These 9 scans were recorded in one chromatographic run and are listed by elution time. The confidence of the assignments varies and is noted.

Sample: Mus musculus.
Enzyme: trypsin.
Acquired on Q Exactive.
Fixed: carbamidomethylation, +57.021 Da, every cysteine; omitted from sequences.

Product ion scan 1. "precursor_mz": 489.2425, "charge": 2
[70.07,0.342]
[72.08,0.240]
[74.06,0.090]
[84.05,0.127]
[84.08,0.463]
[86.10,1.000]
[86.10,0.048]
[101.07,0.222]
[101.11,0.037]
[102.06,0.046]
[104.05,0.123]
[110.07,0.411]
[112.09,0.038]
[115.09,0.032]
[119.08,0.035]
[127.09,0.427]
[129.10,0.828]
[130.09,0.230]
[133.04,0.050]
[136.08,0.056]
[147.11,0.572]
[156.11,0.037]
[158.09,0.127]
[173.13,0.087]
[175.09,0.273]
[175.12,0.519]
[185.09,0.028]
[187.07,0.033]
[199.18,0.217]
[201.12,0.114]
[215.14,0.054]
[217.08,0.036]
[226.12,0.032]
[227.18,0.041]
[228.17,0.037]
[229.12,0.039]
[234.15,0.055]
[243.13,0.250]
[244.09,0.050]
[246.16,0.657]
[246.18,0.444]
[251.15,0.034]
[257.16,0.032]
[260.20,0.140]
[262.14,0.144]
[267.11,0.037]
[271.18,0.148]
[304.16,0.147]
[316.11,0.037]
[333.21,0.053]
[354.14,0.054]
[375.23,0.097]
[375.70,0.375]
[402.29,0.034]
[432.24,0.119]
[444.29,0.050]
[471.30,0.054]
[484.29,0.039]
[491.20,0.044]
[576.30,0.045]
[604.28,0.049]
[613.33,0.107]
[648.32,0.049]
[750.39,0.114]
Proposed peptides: no confident match

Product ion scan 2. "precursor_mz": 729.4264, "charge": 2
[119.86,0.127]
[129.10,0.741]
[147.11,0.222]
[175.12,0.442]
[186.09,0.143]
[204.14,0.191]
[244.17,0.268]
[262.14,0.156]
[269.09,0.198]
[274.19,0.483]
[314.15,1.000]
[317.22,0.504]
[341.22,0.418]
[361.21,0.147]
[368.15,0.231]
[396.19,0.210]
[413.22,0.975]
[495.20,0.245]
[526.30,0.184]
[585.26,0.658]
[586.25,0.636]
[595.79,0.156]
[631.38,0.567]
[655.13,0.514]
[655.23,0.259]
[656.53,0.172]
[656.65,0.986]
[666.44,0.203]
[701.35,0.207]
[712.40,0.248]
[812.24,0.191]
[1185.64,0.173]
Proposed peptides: no peptide assigned

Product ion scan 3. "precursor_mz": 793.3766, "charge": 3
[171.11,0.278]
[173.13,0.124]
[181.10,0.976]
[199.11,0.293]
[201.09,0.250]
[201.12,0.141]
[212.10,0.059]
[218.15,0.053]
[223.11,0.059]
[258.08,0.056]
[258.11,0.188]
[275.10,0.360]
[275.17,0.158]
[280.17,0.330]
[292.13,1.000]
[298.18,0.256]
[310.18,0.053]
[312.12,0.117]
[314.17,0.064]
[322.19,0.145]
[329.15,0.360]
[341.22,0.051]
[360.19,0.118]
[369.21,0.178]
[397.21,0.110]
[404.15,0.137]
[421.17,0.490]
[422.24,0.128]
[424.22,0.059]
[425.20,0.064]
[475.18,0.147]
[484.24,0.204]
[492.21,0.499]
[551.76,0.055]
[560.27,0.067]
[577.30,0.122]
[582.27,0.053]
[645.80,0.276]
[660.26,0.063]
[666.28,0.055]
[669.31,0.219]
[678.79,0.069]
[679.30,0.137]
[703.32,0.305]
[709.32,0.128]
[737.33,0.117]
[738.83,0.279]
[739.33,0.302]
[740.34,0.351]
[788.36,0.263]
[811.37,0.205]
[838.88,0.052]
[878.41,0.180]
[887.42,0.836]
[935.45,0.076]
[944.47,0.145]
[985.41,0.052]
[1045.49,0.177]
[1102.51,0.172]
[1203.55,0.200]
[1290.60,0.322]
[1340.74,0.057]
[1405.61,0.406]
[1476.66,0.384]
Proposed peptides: unassigned

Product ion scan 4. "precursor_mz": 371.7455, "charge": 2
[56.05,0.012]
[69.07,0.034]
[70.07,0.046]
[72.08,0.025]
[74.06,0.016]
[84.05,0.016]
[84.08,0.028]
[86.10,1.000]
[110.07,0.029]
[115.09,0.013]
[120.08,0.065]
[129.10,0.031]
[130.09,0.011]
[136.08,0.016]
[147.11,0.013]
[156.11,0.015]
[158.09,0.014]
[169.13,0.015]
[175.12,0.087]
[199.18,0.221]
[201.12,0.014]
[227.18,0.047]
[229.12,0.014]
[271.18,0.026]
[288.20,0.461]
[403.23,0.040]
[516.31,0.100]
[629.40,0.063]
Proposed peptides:
* LLLQAGK (confidence 70%)
What each peak is: immonium Q-NH3 (84.05); immonium K-NH3 (84.08); immonium L/I (86.10); y1-H2O (129.10); y1-NH3 (130.09); y1 (147.11); a2 (199.18); b2 (227.18); y4 (403.23); y5 (516.31); y6 (629.40)

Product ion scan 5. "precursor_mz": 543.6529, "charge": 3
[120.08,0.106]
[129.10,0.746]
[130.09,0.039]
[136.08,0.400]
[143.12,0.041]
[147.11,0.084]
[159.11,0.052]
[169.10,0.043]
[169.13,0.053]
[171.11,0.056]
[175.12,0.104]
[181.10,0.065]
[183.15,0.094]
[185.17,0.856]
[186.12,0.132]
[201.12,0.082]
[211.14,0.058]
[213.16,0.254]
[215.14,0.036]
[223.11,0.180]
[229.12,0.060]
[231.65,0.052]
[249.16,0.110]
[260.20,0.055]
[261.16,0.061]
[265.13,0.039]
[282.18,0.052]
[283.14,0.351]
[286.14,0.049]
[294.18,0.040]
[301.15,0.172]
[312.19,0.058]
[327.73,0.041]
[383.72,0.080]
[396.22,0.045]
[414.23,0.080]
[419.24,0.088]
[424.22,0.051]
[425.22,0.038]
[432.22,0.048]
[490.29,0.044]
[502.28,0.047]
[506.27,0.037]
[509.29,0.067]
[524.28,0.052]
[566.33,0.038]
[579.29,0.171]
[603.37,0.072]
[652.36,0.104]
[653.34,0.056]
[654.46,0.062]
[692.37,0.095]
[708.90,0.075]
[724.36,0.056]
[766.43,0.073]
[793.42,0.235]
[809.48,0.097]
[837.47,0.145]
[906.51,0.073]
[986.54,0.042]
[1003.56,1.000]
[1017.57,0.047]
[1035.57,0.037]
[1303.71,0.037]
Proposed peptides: not identified

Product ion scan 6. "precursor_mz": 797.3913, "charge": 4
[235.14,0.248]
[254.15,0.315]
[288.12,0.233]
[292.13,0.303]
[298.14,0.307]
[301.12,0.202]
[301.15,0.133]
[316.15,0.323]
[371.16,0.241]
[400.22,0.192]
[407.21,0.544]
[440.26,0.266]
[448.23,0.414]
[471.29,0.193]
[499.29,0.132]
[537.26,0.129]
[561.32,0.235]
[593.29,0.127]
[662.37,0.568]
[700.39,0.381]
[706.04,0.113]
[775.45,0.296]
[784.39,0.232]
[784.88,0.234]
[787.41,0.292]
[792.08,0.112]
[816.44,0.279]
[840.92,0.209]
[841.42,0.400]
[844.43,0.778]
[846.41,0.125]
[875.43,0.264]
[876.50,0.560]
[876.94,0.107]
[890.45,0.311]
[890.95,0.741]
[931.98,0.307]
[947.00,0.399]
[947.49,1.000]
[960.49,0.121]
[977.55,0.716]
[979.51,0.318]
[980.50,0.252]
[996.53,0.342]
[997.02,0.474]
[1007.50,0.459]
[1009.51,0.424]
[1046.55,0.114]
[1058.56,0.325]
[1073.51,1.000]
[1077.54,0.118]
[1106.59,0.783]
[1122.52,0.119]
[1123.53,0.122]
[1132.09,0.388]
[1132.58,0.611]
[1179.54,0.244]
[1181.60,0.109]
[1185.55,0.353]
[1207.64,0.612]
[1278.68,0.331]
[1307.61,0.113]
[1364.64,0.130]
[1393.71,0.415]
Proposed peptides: none found

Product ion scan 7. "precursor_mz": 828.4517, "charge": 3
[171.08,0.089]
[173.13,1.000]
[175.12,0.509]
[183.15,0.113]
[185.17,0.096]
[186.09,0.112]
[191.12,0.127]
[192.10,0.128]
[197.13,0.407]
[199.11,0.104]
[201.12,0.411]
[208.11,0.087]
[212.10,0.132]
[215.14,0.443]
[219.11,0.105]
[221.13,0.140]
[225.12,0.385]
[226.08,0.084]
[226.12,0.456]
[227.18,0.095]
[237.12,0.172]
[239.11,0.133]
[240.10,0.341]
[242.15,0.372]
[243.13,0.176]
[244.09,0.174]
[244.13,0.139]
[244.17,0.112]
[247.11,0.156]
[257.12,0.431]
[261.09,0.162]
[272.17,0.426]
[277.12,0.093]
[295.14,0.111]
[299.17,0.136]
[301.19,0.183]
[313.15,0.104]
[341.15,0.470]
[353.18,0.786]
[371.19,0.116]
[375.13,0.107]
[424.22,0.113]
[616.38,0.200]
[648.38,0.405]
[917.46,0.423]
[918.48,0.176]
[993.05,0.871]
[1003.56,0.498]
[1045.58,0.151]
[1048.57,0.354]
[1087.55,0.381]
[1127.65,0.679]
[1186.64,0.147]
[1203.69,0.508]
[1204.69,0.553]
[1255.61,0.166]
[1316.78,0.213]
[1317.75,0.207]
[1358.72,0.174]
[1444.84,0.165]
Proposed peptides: unknown

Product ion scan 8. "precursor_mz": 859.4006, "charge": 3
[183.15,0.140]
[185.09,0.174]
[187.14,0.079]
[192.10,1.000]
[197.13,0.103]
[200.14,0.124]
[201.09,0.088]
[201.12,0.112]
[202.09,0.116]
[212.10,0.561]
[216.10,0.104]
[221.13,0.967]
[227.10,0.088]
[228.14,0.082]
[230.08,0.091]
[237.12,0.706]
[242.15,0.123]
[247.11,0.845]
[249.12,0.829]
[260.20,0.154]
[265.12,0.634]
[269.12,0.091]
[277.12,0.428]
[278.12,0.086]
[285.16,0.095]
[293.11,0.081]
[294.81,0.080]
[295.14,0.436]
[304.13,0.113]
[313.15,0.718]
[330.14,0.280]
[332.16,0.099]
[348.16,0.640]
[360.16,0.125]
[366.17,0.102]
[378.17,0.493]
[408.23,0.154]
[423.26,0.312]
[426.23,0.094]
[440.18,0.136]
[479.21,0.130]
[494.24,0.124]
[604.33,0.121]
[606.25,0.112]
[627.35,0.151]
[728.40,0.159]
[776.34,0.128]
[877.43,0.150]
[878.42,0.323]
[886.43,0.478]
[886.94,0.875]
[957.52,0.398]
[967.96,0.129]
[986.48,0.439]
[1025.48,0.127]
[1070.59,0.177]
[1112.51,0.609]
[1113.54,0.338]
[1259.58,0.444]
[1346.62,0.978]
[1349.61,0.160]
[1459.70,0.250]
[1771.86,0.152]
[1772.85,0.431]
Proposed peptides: unknown

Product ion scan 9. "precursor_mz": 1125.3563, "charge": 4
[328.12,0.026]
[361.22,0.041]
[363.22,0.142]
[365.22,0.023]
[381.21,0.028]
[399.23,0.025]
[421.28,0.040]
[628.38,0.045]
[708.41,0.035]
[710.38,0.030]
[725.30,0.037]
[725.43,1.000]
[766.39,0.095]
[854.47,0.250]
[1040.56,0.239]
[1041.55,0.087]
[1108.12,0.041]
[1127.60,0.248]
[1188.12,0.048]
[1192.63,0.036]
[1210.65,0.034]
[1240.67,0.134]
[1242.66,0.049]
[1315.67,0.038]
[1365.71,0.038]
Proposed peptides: no confident match